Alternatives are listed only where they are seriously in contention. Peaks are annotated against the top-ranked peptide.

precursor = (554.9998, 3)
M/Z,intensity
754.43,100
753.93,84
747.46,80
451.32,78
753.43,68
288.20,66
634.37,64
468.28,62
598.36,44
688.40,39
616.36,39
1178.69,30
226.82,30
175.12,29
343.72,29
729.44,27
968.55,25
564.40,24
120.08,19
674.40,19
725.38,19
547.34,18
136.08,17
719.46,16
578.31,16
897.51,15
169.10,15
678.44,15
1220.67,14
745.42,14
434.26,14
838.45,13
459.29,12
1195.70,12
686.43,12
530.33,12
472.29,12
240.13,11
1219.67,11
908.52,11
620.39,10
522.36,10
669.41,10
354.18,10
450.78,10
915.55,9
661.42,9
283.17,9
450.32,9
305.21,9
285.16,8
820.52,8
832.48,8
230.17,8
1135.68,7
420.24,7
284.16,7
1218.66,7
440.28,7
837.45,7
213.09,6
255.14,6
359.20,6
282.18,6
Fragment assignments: 288.20 is y2, 468.28 is b1, 598.36 is y10^2, 688.40 is b9^2, 1178.69 is y10-NH3, 175.12 is y1, 343.72 is y5^2, 968.55 is y8-NH3, 136.08 is imm. Y, 897.51 is y7-NH3, 1195.70 is y10, 686.43 is y5, 530.33 is y4, 669.41 is y5-NH3, 305.21 is tag ion, 440.28 is a1, 282.18 is int. PIA
Sequences that fit:
* (tmtpro)-YPIALDRIEIR (0.99)
PTMs: a TMTpro tag on the N-terminus
Chemical formula: C70[13C]7H128N18[15N]2O20
Matched intensity: 30%
Backbone bonds with an ion: 5 of 10
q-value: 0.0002
Protein: Glycine zipper 2TM domain-containing protein (Bd1047, Q6MP21)
Residues: 228-238
Observed mass: 1661.978 Da
Order taken from the database: P2-D6, I8-E9
Apparently also in the isolation window: (tmtpro)-ELSLPAANLK(tmtpro)/3 at m/z 555.35, with 451.32 is y1, 547.34 is b2, 564.40 is y2, 634.37 is b3, 747.46 is b4, 820.52 is y5, 915.55 is b6

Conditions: The material is from Bdellovibrio bacteriovorus HD100. Recorded for this sample: strain: HD100 and K-12 MG1655; material: cell pellet; genotype: wild type; medium: Ca/HEPES buffer. Proteolytic enzyme: trypsin. The instrument in this experiment was Orbitrap Fusion Lumos.